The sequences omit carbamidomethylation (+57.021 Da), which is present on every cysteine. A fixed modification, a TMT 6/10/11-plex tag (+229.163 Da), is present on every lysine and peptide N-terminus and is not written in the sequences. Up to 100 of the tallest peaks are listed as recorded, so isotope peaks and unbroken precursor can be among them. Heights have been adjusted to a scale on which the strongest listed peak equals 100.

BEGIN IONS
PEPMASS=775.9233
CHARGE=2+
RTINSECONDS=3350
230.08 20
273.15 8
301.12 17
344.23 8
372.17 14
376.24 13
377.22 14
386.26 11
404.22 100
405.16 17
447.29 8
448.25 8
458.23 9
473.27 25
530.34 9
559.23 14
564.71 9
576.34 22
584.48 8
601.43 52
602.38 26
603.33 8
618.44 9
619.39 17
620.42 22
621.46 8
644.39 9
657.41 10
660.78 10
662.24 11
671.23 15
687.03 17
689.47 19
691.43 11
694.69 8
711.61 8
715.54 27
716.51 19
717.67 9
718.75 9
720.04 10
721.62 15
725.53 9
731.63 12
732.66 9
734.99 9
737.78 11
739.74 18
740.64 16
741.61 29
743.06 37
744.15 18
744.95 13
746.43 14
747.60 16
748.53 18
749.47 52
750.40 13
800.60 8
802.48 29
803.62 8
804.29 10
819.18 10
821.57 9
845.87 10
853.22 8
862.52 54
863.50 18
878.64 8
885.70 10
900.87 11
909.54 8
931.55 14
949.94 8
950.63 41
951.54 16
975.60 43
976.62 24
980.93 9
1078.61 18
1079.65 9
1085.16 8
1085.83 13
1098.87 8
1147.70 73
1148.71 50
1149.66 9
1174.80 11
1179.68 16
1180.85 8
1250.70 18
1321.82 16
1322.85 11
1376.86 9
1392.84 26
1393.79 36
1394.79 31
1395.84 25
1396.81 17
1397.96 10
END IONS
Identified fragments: 301.12 b1, 344.23 a2, 372.17 b2, 386.26 y4-H2O, 404.22 y4, 405.16 y4 isotope, 473.27 b3, 576.34 y6, 620.42 b4, 621.46 b4 isotope, 689.47 y7, 749.47 b5, 750.40 b5 isotope, 802.48 y8, 803.62 y8 isotope, 862.52 b6, 863.50 b6 isotope, 931.55 y9, 975.60 b7, 976.62 b7 isotope, 1078.61 y10, 1079.65 y10 isotope, 1147.70 b9, 1148.71 b9 isotope, 1179.68 y11, 1180.85 y11 isotope, 1250.70 y12, 1376.86 b12
Assignment: AATFELLGDGTAR (0.99)
Modified residues: only the fixed ones; Chemical formula: C65[13C]4H112N17[15N]O22; Monoisotopic mass: 1549.8303 Da; Error: +1.1 ppm; Share of listed intensity explained: 41%; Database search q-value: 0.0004; Species: Pelagomonas calceolata; Measured neutral mass: 1549.832 Da; Order not fixed by the main ion series: G8-D9, G10-A12

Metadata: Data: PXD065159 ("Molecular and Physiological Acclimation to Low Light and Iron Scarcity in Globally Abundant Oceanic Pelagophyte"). Sample origin: Pelagomonas calceolata. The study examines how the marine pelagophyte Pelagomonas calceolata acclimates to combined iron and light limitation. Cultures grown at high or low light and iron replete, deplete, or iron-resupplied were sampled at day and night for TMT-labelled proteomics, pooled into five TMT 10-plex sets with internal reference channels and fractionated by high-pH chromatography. Digestion of the proteins employed trypsin. Mass spectrometer LTQ Orbitrap Velos, fragmentation CID. Fragments were measured at unit resolution, so match them within 0.5 m/z.